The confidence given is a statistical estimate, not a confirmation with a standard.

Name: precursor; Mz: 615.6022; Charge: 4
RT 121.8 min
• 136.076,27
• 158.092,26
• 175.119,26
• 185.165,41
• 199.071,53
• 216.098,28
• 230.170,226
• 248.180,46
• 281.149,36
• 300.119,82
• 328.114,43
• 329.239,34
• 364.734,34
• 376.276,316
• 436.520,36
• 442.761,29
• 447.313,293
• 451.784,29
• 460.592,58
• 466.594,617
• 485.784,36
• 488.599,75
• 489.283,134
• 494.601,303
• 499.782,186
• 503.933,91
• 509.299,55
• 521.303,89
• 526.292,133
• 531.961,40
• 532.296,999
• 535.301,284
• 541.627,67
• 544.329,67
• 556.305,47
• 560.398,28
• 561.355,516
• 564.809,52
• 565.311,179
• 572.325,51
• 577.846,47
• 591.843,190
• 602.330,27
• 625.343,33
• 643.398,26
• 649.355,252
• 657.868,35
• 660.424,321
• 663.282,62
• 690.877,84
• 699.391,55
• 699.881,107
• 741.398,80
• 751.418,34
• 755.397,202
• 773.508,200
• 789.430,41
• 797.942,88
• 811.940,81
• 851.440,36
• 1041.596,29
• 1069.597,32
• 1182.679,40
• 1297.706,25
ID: (tmt)-RLQEQNAIDM(ox)EIIVNAK(tmt) - good
Monoisotopic mass: 2458.3619 Da | Precursor mass error: +7.2 ppm | Explained intensity: 41% | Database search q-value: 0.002 | Protein match: UTP--glucose-1-phosphate uridylyltransferase (UGP2, Q16851) | Residues: 341-357 | Species: Homo sapiens | Order not shown by the fragments: R1-Q5, M10-I12
What each peak is: 230.170 [intact tag] | 376.276 [y1] | 442.761 [b5++] | 447.313 [y2] | 499.782 [b6++] | 526.292 [b7-H2O++] | 535.301 [b7++] | 544.329 [y3-NH3] | 561.355 [y3] | 591.843 [b8++] | 643.398 [y4-NH3] | 649.355 [b9++] | 660.424 [y4] | 773.508 [y5] | 1041.596 [a7] | 1069.597 [b7] | 1182.679 [b8] | 1297.706 [b9]

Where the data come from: The analysed material came from Homo sapiens. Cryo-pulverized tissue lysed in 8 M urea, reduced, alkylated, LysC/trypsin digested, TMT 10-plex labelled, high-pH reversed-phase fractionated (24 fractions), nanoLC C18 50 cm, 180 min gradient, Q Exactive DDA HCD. Digested with trypsin. The spectra come from Q Exactive, and fragmentation was by HCD.